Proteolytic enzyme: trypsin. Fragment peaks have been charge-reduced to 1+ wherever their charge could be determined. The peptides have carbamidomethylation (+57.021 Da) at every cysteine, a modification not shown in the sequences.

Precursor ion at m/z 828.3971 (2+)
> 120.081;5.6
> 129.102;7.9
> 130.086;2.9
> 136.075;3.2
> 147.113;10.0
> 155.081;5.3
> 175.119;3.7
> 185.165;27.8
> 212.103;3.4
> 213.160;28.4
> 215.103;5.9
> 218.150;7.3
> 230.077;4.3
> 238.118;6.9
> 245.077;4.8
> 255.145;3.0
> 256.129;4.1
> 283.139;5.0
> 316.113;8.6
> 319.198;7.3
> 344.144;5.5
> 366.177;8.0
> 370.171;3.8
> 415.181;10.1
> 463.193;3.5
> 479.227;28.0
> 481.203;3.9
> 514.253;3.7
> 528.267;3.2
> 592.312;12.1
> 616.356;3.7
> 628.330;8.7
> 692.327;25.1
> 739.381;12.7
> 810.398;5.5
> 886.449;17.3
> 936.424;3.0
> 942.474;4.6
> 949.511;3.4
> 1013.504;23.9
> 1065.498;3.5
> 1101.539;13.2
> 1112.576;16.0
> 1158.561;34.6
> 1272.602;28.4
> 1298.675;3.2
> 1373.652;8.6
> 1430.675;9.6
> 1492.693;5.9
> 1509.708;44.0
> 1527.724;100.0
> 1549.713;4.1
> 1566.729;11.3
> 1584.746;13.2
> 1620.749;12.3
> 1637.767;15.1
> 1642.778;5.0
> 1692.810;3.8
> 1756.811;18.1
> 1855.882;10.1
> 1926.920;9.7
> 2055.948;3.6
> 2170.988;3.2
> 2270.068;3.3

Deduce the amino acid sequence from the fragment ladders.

Taking the precursor at m/z 828.3971 with its charge of 2+, we get a neutral mass of 1654.780 Da.

y series, read from the C-terminus, beginning at water plus a proton (19.018):
y1 147.113: +128.095 = K
y2 218.150: +71.037 = A
y3 319.198: +101.048 = T
y4 479.227: +160.029 = C(+57.02)
y5 592.312: +113.085 = L/I
y6 739.381: +147.069 = F
y7 886.449: +147.068 = F
y9 1101.539: +215.090 = a gap, perhaps N + T, or Q + S
y10 1158.561: +57.022 = G
y11 1272.602: +114.041 = N
y12 1373.652: +101.050 = T
y13 1430.675: +57.023 = G
y14 1527.724: +97.049 = P
y15 1584.746: +57.022 = G
Subtract the last y ion from the whole peptide (MH+): 71.04 = A

From these steps alone: AGPGTNG[215.090]FFLCTAK. Read L as L or I.

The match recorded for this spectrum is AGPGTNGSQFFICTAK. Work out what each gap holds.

215.090 Da is SQ, whose residues add up to 215.091.
The whole peptide comes to 1654.777 Da, against 1654.780 measured.

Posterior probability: 99%
Fragment ions: {"y1": 147.113, "y2": 218.150, "y3": 319.198, "y4": 479.227, "y5": 592.312, "y6": 739.381, "y7": 886.449, "y9": 1101.539, "y10": 1158.561, "y11": 1272.602, "y12": 1373.652, "y13": 1430.675, "y14": 1527.724, "y15": 1584.746, "b4": 283.139, "y1-H2O": 129.102, "y1-NH3": 130.086, "y15-H2O": 1566.729, "b5-H2O": 366.177, "b6-NH3": 481.203, "a4": 255.145, "int(GP)": 155.081, "int(GPG)": 212.103, "int(PGT-H2O)": 238.118, "int(PGT)": 256.129, "int(PGTN)": 370.171, "imm F": 120.081}